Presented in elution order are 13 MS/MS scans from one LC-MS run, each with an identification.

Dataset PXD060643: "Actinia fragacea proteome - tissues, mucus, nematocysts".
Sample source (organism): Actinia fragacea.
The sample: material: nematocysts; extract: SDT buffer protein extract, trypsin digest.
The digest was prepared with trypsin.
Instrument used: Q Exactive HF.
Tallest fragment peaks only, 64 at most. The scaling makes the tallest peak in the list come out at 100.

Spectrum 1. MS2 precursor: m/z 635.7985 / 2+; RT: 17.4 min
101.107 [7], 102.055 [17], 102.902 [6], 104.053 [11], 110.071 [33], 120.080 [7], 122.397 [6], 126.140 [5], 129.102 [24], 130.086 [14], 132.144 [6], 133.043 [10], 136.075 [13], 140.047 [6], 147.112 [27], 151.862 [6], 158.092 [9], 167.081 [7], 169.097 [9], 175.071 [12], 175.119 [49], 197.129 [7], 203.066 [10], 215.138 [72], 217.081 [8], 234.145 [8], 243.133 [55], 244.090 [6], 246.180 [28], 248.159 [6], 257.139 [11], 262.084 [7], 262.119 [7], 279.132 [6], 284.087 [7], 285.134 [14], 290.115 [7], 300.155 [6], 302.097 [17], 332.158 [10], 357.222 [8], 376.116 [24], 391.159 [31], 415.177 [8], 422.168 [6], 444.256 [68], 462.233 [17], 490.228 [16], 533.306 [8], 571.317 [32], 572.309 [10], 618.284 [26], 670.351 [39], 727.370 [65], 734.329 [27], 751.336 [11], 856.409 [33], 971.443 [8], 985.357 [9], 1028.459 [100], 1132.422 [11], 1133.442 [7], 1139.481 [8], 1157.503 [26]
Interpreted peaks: 175.119 is y1+ | 444.256 is y4+ | 670.351 is y6+ | 727.370 is y7+ | 856.409 is y8+ | 971.443 is y9+ | 1028.459 is y10+ | 1157.503 is y11+ | 243.133 is b2+ | 300.155 is b3+ | 415.177 is b4+ | 158.092 is y1-NH3+ | 215.138 is a2+ | 169.097 is PA internal | 284.087 is EGD-H2O internal | 302.097 is EGD internal | 102.055 is immonium E
Ranked matches:
- IEGDEGPEPATR [99%]
Modifications: none; Precursor mass error: -1.0 ppm; Backbone bonds with an ion: 8 of 11

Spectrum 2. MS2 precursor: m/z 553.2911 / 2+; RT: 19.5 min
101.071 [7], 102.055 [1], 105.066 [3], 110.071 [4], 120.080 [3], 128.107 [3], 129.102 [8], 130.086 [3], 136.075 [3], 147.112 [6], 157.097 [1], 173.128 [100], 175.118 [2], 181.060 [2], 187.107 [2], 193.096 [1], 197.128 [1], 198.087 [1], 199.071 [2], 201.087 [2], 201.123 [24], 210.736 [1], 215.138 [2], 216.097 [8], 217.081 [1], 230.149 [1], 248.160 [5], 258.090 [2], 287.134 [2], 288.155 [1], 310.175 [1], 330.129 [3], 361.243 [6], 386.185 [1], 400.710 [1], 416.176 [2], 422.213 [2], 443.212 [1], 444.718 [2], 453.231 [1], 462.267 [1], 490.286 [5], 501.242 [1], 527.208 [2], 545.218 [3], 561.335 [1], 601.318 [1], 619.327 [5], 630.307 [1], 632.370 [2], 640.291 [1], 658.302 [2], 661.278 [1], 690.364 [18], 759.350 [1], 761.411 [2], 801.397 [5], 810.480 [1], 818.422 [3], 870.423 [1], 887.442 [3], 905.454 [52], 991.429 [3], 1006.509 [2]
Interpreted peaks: 147.112 is y1+ | 248.160 is y2+ | 361.243 is y3+ | 490.286 is y4+ | 619.327 is y5+ | 690.364 is y6+ | 818.422 is y7+ | 905.454 is y8+ | 453.231 is y8++ | 201.123 is b2+ | 288.155 is b3+ | 129.102 is y1-H2O+ | 130.086 is y1-NH3+ | 230.149 is y2-H2O+ | 601.318 is y5-H2O+ | 801.397 is y7-NH3+ | 400.710 is y7-H2O++ | 887.442 is y8-H2O+ | 444.718 is y8-NH3++ | 173.128 is a2+ | 187.107 is VS internal | 197.128 is LT-H2O internal | 198.087 is SQ-H2O internal | 201.087 is AE internal | 215.138 is LT internal | 216.097 is SQ internal | 287.134 is SQA internal | 330.129 is AEE internal | 416.176 is SQAE internal | 443.212 is AEEL internal | 101.071 is immonium Q | 102.055 is immonium E
Ranked matches:
- TVSQAEELTK [99%]
Modifications: none; Precursor mass error: +1.2 ppm; Backbone bonds with an ion: 8 of 9

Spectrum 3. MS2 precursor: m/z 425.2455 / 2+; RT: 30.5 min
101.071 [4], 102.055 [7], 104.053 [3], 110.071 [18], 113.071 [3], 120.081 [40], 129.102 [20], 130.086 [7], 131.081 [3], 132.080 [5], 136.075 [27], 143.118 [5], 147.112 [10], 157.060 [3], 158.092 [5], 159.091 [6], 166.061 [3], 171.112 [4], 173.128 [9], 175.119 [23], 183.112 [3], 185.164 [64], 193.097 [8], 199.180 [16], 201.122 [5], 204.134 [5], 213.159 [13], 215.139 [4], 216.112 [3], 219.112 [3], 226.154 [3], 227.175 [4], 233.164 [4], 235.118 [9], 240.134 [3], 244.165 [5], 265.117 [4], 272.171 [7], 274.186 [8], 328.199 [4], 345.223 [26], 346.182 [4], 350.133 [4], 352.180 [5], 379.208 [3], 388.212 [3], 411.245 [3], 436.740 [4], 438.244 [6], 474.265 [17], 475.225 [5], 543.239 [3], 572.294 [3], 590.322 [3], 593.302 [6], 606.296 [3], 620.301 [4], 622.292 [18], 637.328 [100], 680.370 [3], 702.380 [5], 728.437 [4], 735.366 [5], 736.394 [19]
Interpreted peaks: 175.119 is y1+ | 345.223 is y3+ | 474.265 is y4+ | 637.328 is y5+ | 736.394 is y6+ | 213.159 is b2+ | 158.092 is y1-NH3+ | 328.199 is y3-NH3+ | 620.301 is y5-NH3+ | 185.164 is a2+ | 143.118 is GI-CO internal | 171.112 is GI internal | 350.133 is YEG internal | 102.055 is immonium E | 136.075 is immonium Y
Ranked matches:
- LVYEGIR [95%]
Modifications: none; Precursor mass error: +1.0 ppm; Backbone bonds with an ion: 5 of 6

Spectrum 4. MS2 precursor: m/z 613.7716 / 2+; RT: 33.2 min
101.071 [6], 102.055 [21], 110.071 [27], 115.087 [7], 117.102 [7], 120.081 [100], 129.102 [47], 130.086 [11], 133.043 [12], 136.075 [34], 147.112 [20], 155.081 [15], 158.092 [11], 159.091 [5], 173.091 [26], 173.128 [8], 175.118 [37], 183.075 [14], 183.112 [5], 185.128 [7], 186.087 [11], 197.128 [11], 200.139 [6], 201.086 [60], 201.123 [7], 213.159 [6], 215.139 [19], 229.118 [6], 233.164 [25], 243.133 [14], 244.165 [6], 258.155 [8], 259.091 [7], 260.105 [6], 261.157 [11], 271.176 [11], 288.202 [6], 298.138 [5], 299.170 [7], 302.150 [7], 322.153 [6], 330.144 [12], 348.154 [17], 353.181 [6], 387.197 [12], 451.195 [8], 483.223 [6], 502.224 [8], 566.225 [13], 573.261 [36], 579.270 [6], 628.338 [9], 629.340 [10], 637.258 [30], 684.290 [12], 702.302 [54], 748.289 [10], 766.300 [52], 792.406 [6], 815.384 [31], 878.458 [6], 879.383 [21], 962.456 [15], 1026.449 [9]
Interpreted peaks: 175.118 is y1+ | 322.153 is y2+ | 451.195 is y3+ | 566.225 is y4+ | 637.258 is y5+ | 766.300 is y6+ | 879.383 is y7+ | 1026.449 is y8+ | 201.086 is b2+ | 348.154 is b3+ | 158.092 is y1-NH3+ | 258.155 is y2-CH4SO+ | 387.197 is y3-CH4SO+ | 502.224 is y4-CH4SO+ | 573.261 is y5-CH4SO+ | 702.302 is y6-CH4SO+ | 748.289 is y6-H2O+ | 815.384 is y7-CH4SO+ | 962.456 is y8-CH4SO+ | 183.075 is b2-H2O+ | 330.144 is b3-H2O+ | 102.055 is a1+ | 173.091 is a2+ | 215.139 is LE-CO internal | 233.164 is FL-CO internal | 243.133 is LE internal | 261.157 is FL internal | 120.081 is immonium F
Ranked matches:
- EAFLEADEM[Oxidation]R [99%]
Modifications: oxidation on M9; Precursor mass error: +0.1 ppm; Backbone bonds with an ion: 8 of 9

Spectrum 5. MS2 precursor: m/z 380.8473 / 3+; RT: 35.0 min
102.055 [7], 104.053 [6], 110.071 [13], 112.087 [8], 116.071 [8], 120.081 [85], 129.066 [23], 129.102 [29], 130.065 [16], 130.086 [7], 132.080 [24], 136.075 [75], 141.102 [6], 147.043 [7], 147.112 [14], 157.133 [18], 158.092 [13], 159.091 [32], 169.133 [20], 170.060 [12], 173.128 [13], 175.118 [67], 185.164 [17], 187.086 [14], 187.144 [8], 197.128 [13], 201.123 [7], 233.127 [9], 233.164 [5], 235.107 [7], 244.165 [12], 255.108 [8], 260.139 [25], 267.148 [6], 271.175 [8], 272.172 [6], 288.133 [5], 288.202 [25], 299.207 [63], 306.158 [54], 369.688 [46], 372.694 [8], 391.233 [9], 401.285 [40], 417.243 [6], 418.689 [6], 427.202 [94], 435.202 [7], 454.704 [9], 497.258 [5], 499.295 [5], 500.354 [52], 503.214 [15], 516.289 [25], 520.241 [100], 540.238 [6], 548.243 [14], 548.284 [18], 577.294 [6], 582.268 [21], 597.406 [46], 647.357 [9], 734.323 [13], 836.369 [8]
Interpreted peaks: 175.118 is y1+ | 306.158 is y2+ | 435.202 is y3+ | 582.268 is y4+ | 369.688 is y5++ | 427.202 is y6++ | 520.241 is y7++ | 288.133 is b2+ | 158.092 is y1-NH3+ | 836.369 is y6-NH3+ | 418.689 is y6-NH3++ | 260.139 is a2+ | 548.243 is DRFE internal | 102.055 is immonium E | 104.053 is immonium M | 112.087 is immonium R-NH3 | 120.081 is immonium F | 159.091 is immonium W
Ranked matches:
- TWDRFEMR [99%]
Modifications: none; Precursor mass error: +1.6 ppm; Backbone bonds with an ion: 7 of 7

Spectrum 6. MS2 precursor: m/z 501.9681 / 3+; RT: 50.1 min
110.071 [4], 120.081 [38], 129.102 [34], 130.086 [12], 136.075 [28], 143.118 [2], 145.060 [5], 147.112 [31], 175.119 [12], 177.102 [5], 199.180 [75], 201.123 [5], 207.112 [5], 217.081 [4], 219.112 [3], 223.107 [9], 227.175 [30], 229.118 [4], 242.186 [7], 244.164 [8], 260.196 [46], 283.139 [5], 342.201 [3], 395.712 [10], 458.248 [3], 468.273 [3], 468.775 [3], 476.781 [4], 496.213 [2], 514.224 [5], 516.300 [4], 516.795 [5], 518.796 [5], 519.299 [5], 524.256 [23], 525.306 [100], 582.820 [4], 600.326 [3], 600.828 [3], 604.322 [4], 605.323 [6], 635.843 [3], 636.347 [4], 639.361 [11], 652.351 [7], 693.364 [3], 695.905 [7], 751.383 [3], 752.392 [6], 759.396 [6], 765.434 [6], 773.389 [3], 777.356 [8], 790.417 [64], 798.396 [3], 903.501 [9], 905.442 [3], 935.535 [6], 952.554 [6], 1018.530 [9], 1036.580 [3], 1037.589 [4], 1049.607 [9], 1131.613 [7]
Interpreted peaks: 147.112 is y1+ | 260.196 is y2+ | 952.554 is y9+ | 476.781 is y9++ | 1049.607 is y10+ | 525.306 is y10++ | 582.820 is y11++ | 639.361 is y12++ | 695.905 is y13++ | 227.175 is b2+ | 129.102 is y1-H2O+ | 130.086 is y1-NH3+ | 242.186 is y2-H2O+ | 935.535 is y9-NH3+ | 516.300 is y10-H2O++ | 516.795 is y10-NH3++ | 199.180 is a2+ | 201.123 is LD-CO internal | 229.118 is LD internal | 342.201 is LLD internal
Ranked matches:
- ILLDPPRPLGGDIK [99%]
Modifications: none; Precursor mass error: +0.3 ppm; Backbone bonds with an ion: 7 of 13

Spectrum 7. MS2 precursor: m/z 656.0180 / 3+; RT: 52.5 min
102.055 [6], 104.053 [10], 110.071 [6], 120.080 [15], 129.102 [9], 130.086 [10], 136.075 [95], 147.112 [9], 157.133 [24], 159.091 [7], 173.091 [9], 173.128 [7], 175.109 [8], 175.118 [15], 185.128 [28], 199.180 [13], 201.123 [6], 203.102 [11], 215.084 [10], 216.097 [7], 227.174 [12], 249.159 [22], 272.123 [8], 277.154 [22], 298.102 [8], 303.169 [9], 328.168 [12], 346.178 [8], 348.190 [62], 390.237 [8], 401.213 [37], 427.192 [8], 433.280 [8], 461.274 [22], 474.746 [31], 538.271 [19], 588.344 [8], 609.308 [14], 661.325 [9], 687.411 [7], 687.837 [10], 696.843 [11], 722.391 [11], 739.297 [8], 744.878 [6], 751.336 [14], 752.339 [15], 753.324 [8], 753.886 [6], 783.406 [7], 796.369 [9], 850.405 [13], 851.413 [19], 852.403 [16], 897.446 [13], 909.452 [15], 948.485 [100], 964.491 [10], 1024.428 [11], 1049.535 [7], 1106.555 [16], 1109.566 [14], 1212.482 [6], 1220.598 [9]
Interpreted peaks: 175.118 is y1+ | 401.213 is y3+ | 538.271 is y4+ | 609.308 is y5+ | 722.391 is y6+ | 948.485 is y8+ | 474.746 is y8++ | 1049.535 is y9+ | 1106.555 is y10+ | 1220.598 is y11+ | 661.325 is y12++ | 696.843 is y13++ | 185.128 is b2+ | 348.190 is b3+ | 461.274 is b4+ | 687.837 is y13-H2O++ | 744.878 is y14-NH3++ | 157.133 is a2+ | 433.280 is a4+ | 173.091 is AT internal | 199.180 is LI-CO internal | 216.097 is TN internal | 227.174 is LI internal | 249.159 is LY-CO internal | 277.154 is LY internal | 390.237 is LYL internal | 102.055 is immonium E | 110.071 is immonium H | 136.075 is immonium Y
Ranked matches:
- ALYLIATNGTPELAHPER [99%]
Modifications: none; Precursor mass error: +0.1 ppm; Backbone bonds with an ion: 14 of 17

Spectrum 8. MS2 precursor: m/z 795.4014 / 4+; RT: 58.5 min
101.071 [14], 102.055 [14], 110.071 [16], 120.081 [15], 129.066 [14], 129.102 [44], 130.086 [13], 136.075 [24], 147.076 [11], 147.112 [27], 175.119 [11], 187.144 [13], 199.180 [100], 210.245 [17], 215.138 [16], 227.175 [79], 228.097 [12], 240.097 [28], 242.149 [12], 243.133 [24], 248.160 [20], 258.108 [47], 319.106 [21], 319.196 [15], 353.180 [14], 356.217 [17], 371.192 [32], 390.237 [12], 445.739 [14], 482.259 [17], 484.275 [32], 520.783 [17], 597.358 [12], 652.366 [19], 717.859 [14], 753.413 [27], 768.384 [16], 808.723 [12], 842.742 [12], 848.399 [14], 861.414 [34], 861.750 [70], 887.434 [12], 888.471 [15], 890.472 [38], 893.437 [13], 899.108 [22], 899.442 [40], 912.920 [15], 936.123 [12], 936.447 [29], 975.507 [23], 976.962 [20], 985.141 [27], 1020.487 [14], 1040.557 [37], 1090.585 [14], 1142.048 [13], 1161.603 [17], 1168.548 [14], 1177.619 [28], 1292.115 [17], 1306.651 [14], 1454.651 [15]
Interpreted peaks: 147.112 is y1+ | 248.160 is y2+ | 319.196 is y3+ | 482.259 is y4+ | 652.366 is y6+ | 753.413 is y7+ | 890.472 is y8+ | 445.739 is y8++ | 1090.585 is y10+ | 1177.619 is y11+ | 1306.651 is y12+ | 717.859 is y14++ | 768.384 is y15++ | 848.399 is y16++ | 912.920 is y17++ | 808.723 is y23+++ | 861.414 is y25+++ | 899.108 is y26+++ | 227.175 is b2+ | 356.217 is b3+ | 484.275 is b4+ | 597.358 is b5+ | 129.102 is y1-H2O+ | 130.086 is y1-NH3+ | 1168.548 is y22-NH3++ | 199.180 is a2+ | 129.066 is GA internal | 187.144 is TI-CO internal | 215.138 is TI internal | 240.097 is EQ-H2O internal | 242.149 is QL internal | 243.133 is LE internal | 258.108 is EQ internal | 319.106 is C[Carbamidomethyl]TG internal | 353.180 is LEQ-H2O internal | 371.192 is LEQ internal | 101.071 is immonium Q | 102.055 is immonium E | 110.071 is immonium H | 136.075 is immonium Y | 861.750 is y25+++ isotope | 899.442 is y26+++ isotope
Ranked matches:
- ILEQLGTAADKTIEC[Carbamidomethyl]TGAESSIHTGIYATK [99%]
Modifications: carbamidomethylation on C15; Precursor mass error: -3.1 ppm; Backbone bonds with an ion: 19 of 29

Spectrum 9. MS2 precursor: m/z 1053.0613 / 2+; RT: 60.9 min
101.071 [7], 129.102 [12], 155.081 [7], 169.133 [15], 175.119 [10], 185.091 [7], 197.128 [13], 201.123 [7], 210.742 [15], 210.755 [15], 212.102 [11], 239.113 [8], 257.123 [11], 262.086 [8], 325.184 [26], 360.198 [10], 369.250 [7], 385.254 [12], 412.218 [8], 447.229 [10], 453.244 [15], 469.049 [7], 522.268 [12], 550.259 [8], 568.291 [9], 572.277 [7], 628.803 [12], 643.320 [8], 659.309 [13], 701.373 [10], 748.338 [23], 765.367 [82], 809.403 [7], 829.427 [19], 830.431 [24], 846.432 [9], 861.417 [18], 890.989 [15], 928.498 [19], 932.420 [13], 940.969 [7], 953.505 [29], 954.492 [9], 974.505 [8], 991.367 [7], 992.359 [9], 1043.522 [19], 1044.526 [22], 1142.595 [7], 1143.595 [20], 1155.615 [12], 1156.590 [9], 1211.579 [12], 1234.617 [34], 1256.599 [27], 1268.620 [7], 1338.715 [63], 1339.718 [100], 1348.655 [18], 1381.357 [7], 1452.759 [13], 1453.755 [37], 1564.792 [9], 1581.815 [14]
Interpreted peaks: 175.119 is y1+ | 385.254 is y3+ | 701.373 is y6+ | 829.427 is y8+ | 928.498 is y9+ | 1043.522 is y10+ | 522.268 is y10++ | 1142.595 is y11+ | 1338.715 is y13+ | 1452.759 is y14+ | 201.123 is b2+ | 101.071 is immonium Q | 1044.526 is y10+ isotope | 1339.718 is y13+ isotope
Ranked matches:
- ISPVQQNPVVDVGAGMQPLR [99%]
Modifications: none; Precursor mass error: -0.9 ppm; Backbone bonds with an ion: 10 of 19

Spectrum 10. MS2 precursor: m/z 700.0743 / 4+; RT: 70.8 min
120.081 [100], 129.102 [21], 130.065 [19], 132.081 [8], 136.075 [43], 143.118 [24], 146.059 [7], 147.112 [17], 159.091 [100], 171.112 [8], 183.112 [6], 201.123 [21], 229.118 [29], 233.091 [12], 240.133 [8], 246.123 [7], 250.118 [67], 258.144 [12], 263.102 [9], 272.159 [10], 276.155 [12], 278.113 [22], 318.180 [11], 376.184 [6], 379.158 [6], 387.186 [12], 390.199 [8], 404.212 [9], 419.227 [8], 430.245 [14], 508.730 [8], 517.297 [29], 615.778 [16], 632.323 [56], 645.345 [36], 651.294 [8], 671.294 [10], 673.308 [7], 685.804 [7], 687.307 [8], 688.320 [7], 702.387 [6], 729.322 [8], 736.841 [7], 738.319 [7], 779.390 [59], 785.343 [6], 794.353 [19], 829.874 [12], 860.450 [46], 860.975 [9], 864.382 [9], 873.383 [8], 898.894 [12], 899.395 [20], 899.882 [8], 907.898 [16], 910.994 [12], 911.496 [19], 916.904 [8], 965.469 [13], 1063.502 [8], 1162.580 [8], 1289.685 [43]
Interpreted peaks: 147.112 is y1+ | 276.155 is y2+ | 404.212 is y3+ | 517.297 is y4+ | 632.323 is y5+ | 779.390 is y6+ | 390.199 is y6++ | 965.469 is y7+ | 229.118 is b2+ | 687.307 is b11++ | 736.841 is b12++ | 794.353 is b13++ | 829.874 is b14++ | 873.383 is b15++ | 916.904 is b16++ | 129.102 is y1-H2O+ | 258.144 is y2-H2O+ | 387.186 is y3-NH3+ | 785.343 is b13-H2O++ | 864.382 is b15-H2O++ | 907.898 is b16-H2O++ | 201.123 is a2+ | 263.102 is FD internal | 376.184 is FDL internal | 120.081 is immonium F | 159.091 is immonium W
Ranked matches:
- IDEPFESDRHFVDASSWFDLQEK [99%]
Modifications: none; Precursor mass error: +0.5 ppm; Backbone bonds with an ion: 13 of 22

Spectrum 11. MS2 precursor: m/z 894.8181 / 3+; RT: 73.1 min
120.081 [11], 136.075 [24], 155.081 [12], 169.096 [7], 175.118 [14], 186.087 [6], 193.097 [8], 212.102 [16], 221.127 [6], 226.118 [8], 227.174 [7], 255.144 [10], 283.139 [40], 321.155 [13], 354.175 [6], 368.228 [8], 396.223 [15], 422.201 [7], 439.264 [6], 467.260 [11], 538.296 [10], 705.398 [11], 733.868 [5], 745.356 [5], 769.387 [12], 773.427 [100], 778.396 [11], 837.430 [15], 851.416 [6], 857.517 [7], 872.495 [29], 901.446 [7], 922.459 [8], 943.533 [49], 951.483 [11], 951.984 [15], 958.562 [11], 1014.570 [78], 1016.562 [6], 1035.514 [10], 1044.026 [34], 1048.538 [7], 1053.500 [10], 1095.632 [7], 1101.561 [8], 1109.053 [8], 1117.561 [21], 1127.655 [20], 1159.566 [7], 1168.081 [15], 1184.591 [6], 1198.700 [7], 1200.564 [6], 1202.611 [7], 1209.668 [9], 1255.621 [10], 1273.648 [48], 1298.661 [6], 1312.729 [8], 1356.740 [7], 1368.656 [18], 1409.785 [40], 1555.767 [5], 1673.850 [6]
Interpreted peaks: 175.118 is y1+ | 773.427 is y6+ | 872.495 is y7+ | 943.533 is y8+ | 1014.570 is y9+ | 1127.655 is y10+ | 1198.700 is y11+ | 1312.729 is y13+ | 1409.785 is y14+ | 705.398 is y14++ | 155.081 is b2+ | 226.118 is b3+ | 745.356 is b8+ | 901.446 is b10+ | 1101.561 is b12+ | 1202.611 is b13+ | 1273.648 is b14+ | 1555.767 is b18+ | 778.396 is b18++ | 1184.591 is b13-H2O+ | 733.868 is b17-H2O++ | 769.387 is b18-H2O++ | 169.096 is PA internal | 186.087 is GGA internal | 212.102 is PGG internal | 283.139 is APGG internal | 396.223 is PGGAI internal | 467.260 is PGGAIA internal
Ranked matches:
- GPAPDGHLGVSITAPGGAIAAVPTWTLR [99%]
Modifications: none; Precursor mass error: +1.3 ppm; Backbone bonds with an ion: 15 of 27

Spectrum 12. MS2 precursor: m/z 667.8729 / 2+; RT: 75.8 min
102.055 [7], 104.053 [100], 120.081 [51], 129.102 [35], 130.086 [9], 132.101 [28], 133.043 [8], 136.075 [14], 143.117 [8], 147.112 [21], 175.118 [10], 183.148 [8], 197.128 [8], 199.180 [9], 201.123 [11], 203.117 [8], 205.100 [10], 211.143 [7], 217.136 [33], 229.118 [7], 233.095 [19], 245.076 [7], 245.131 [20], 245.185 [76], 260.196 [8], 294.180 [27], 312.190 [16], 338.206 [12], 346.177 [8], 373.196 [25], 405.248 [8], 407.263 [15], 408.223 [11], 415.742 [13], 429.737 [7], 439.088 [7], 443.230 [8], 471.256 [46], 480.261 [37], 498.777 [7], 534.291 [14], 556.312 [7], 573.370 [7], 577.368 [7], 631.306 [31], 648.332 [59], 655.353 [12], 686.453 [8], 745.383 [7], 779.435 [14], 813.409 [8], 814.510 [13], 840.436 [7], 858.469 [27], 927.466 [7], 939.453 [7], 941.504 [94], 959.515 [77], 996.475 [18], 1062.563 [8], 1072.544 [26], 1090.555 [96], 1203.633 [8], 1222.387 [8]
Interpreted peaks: 132.101 is y1+ | 245.185 is y2+ | 405.248 is b3+ | 534.291 is b4+ | 648.332 is b5+ | 745.383 is b6+ | 373.196 is b6++ | 858.469 is b7+ | 429.737 is b7++ | 959.515 is b8+ | 480.261 is b8++ | 1090.555 is b9+ | 1203.633 is b10+ | 631.306 is b5-NH3+ | 941.504 is b8-H2O+ | 471.256 is b8-H2O++ | 1072.544 is b9-H2O+ | 1062.563 is a9+ | 183.148 is PL-CO internal | 205.100 is TM-CO internal | 211.143 is PL internal | 217.136 is ML-CO internal | 233.095 is TM internal | 245.131 is ML internal | 294.180 is PLT-H2O internal | 312.190 is PLT internal | 346.177 is LTM internal | 443.230 is PLTM internal | 556.312 is PLTML internal | 102.055 is immonium E | 104.053 is immonium M | 136.075 is immonium Y
Ranked matches:
- KYLENPLTMLL [99%]
Modifications: none; Precursor mass error: -0.2 ppm; Backbone bonds with an ion: 8 of 10

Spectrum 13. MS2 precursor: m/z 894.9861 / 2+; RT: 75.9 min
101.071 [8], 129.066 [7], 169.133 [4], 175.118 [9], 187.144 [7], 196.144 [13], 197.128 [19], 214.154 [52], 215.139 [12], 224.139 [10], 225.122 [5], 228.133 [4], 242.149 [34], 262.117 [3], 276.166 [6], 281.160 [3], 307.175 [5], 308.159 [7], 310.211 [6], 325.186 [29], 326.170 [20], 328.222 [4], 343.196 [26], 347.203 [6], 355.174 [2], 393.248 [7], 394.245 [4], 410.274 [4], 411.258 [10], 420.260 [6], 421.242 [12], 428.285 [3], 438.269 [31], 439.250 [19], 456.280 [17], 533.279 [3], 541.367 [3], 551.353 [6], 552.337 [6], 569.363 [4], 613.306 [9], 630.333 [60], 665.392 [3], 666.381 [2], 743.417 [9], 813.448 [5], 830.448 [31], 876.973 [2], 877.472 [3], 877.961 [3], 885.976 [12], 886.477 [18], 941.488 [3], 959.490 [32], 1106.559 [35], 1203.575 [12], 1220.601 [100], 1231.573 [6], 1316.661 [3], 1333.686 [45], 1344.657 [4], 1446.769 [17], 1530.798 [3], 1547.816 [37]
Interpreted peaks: 175.118 is y1+ | 276.166 is y2+ | 347.203 is y3+ | 533.279 is y4+ | 630.333 is y5+ | 743.417 is y6+ | 830.448 is y7+ | 959.490 is y8+ | 1106.559 is y9+ | 1220.601 is y10+ | 1333.686 is y11+ | 1446.769 is y12+ | 1547.816 is y13+ | 242.149 is b2+ | 343.196 is b3+ | 456.280 is b4+ | 569.363 is b5+ | 613.306 is y5-NH3+ | 941.488 is y8-H2O+ | 1203.575 is y10-NH3+ | 1316.661 is y11-NH3+ | 1530.798 is y13-NH3+ | 224.139 is b2-H2O+ | 225.122 is b2-NH3+ | 325.186 is b3-H2O+ | 326.170 is b3-NH3+ | 438.269 is b4-H2O+ | 439.250 is b4-NH3+ | 551.353 is b5-H2O+ | 552.337 is b5-NH3+ | 665.392 is b6-H2O+ | 666.381 is b6-NH3+ | 813.448 is b7-NH3+ | 101.071 is a1+ | 214.154 is a2+ | 428.285 is a4+ | 541.367 is a5+ | 885.976 is p-H2O++ | 886.477 is p-NH3++ | 187.144 is IT-CO internal | 197.128 is IT-H2O internal | 215.139 is IT internal | 228.133 is IN internal | 262.117 is NF internal | 310.211 is ITL-H2O internal | 328.222 is ITL internal | 355.174 is PWA internal
Ranked matches:
- QITLINFESLPWATR [99%]
Modifications: none; Precursor mass error: +0.4 ppm; Backbone bonds with an ion: 13 of 14